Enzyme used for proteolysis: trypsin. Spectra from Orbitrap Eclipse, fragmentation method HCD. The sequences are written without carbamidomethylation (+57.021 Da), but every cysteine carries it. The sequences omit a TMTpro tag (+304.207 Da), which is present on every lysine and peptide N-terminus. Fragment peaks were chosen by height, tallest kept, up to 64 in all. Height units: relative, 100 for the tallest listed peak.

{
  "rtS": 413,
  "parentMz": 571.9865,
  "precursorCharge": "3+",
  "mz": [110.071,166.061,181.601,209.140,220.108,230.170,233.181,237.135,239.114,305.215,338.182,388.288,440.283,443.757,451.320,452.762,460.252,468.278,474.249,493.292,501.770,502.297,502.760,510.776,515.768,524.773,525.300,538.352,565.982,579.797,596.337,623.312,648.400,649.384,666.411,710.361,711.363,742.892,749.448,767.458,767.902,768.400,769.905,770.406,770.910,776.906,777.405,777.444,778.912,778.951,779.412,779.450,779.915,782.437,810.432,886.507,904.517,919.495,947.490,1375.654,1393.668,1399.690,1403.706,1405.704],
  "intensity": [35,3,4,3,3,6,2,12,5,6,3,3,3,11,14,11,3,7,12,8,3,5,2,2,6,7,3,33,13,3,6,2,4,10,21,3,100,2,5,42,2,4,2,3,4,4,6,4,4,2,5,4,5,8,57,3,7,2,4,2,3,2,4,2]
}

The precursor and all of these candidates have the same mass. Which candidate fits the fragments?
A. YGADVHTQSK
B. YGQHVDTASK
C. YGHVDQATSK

A, peptide YGADVHTQSK. Matches (b and y ions) = 15 for A, 5 for B and 5 for C.

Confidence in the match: 99%
Peak identities: b4 (711.36), b5 (810.43), y4 (767.46), imm. H (110.07), y2 (538.35), y3 (666.41), y1 (451.32), prec-H2O+++ (565.98), b6++ (474.25), int VH (237.14), y5-H2O++ (443.76), y5++ (452.76), y3-NH3 (649.38), a5 (782.44), y6-H2O++ (493.29), b7++ (524.77), b1 (468.28), y5 (904.52), b3 (596.34), b7-H2O++ (515.77), tag ion (305.22), y6++ (502.30), y4-H2O (749.45), int HT (239.11), y3-H2O (648.40), b6 (947.49), int VHT (338.18), y5-H2O (886.51), int VH-CO (209.14), b2 (525.30), a1 (440.28), b8-H2O++ (579.80), a6 (919.50), b9-H2O++ (623.31)